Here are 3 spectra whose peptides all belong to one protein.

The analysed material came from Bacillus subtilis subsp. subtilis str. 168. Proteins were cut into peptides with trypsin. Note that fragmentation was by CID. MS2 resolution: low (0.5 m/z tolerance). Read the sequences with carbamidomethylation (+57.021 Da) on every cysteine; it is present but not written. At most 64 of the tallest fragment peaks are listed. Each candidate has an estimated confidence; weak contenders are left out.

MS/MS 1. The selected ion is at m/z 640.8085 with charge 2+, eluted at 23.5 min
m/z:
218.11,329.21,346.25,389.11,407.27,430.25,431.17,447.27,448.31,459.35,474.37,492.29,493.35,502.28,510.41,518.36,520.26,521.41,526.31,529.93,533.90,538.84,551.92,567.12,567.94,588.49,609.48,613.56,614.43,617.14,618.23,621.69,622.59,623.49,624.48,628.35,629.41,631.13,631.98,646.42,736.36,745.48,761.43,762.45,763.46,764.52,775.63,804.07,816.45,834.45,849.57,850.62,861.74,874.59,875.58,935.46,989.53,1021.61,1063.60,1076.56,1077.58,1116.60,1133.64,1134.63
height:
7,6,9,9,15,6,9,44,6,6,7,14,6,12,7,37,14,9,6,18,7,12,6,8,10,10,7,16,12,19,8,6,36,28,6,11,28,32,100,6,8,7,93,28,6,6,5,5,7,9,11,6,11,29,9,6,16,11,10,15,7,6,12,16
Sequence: FGSDLDQATQAK (0.99)
Fragment assignments: precursor-H2O++ at 631.98, y7 at 761.43, y4 at 447.27, y5 at 518.36, y8 at 874.59, y7 M+1 at 762.45, y6-NH3 at 629.41, y10-H2O++ at 529.93, y9 at 989.53, b11 at 1134.63, b4 at 407.27, y10 at 1076.56, b5 at 520.26, a5 at 492.29, y11 at 1133.64, b5-H2O at 502.28, y10++ at 538.84, y6-H2O at 628.35, b10 at 1063.60, y8 M+1 at 875.58, b4-H2O at 389.11, b8 at 834.45, y3 at 346.25, y10 M+1 at 1077.58, b8-H2O at 816.45, b7-H2O at 745.48, y2 at 218.11, b9 at 935.46, y4 M+1 at 448.31, y3-NH3 at 329.21, y4-NH3 at 430.25, y6 at 646.42

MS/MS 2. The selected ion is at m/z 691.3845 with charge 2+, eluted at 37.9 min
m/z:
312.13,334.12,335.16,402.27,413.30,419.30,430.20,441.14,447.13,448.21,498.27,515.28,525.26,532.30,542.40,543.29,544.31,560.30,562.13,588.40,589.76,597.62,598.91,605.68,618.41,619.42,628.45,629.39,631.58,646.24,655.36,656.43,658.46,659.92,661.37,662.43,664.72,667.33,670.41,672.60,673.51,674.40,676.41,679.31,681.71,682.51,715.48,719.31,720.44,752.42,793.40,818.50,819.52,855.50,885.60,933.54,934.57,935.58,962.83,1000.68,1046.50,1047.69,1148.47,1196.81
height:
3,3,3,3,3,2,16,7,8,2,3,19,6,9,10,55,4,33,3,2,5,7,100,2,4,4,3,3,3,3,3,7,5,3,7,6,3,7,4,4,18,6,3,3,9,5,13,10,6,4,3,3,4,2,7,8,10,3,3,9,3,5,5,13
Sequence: GQPVDGLGPILTSK (0.99)
Fragment assignments: y12++ at 598.91, y7 at 715.48, y12 at 1196.81, b10 at 934.57, y10 at 1000.68, b7 at 667.33, y9 at 885.60, b11 at 1047.69, y6 at 658.46, b10 M+1 at 935.58

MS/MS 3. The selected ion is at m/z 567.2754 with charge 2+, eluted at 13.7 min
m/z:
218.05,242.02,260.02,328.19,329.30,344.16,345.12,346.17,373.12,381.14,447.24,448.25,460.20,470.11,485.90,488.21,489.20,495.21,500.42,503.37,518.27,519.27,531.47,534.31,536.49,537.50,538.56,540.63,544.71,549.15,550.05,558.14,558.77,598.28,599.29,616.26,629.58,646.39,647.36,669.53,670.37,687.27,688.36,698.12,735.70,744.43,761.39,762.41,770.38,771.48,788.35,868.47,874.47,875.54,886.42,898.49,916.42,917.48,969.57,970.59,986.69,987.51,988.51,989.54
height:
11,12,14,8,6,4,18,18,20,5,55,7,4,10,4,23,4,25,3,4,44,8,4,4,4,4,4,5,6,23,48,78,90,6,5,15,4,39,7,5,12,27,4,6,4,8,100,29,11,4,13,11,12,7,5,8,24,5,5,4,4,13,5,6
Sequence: GSDLDQATQAK (0.99)
Fragment assignments: y7 at 761.39, precursor-H2O++ at 558.14, y4 at 447.24, y5 at 518.27, y6 at 646.39, y7 M+1 at 762.41, b7 at 687.27, y9++ at 495.21, b9 at 916.42, b5 at 488.21, b4 at 373.12, a4 at 345.12, y3 at 346.17, b6 at 616.26, b3 at 260.02, b10 at 987.51, b8 at 788.35, y8 at 874.47, b3-H2O at 242.02, b8-H2O at 770.38, y2 at 218.05, b5-H2O at 470.11, y3-H2O at 328.19, b9-H2O at 898.49, y7-NH3 at 744.43, y5 M+1 at 519.27, y6 M+1 at 647.36, y4 M+1 at 448.25, y8 M+1 at 875.54, b6-H2O at 598.28, y9 at 989.54, b10 M+1 at 988.51, b10-H2O at 969.57, b9 M+1 at 917.48, b5 M+1 at 489.20, b8-H2O M+1 at 771.48, b7 M+1 at 688.36, a5 at 460.20

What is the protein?
ATP synthase subunit alpha (atpA, P37808).

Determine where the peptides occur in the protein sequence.
GQPVDGLGPILTSK (112-125), FGSDLDQATQAK (398-409), GSDLDQATQAK (399-409).

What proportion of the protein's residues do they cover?
5% (26 of 502 residues).